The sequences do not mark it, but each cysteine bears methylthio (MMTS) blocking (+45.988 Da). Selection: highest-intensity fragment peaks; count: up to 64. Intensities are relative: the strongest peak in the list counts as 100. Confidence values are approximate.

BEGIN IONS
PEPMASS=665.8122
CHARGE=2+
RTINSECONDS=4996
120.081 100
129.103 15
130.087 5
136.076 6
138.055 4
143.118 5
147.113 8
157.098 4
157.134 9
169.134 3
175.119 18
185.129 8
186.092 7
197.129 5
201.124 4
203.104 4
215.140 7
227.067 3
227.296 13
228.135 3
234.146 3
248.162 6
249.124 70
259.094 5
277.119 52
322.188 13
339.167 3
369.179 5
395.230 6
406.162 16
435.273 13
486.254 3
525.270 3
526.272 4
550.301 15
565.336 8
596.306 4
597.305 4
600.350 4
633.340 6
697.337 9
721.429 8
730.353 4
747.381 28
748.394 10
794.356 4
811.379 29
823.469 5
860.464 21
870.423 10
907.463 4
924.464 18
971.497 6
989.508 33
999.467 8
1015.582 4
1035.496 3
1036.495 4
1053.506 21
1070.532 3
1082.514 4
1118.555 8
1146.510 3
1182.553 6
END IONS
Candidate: LAM(ox)ECGVGIFTK
Est. probability: 0.98
Modifications: oxidation on M3
Molecular formula: C57H95N13O17S3
Calculated mass: 1329.6131 Da
Matched intensity: 27%
Measured neutral mass: 1329.610 Da
Stretches of unproven order: L1-A2, G6-V7, G8-I9
Interpreted peaks: 120.081 = imm(F), 129.103 = y1-H2O, 130.087 = y1-NH3, 147.113 = y1, 157.134 = a2, 185.129 = b2, 248.162 = y2, 395.230 = y3, 565.336 = y5, 721.429 = y7, 870.423 = y8, 999.467 = y9, 1146.510 = y10
Apparently also in the isolation window: FEELNM(ox)DLFR [z=2] - 175.119 = y1, 277.119 = b2, 322.188 = y2, 406.162 = b3, 435.273 = y3, 550.301 = y4, 697.337 = y5, 811.379 = y6, 924.464 = y7, 1053.506 = y8, 1182.553 = y9

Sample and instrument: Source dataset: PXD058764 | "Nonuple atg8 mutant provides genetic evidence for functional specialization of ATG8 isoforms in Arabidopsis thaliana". The analysed material came from Arabidopsis thaliana. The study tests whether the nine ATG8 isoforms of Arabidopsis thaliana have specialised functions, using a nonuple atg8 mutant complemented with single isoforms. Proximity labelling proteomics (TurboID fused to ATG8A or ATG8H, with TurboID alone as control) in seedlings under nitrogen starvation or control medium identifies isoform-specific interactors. Experimental condition: strain: Col-0; material: seedlings, 7-day-old; extract: streptavidin pull-down of biotinylated proteins, on-bead trypsin digest. The digesting enzyme was trypsin. Run on Orbitrap Exploris 480, fragmented with HCD.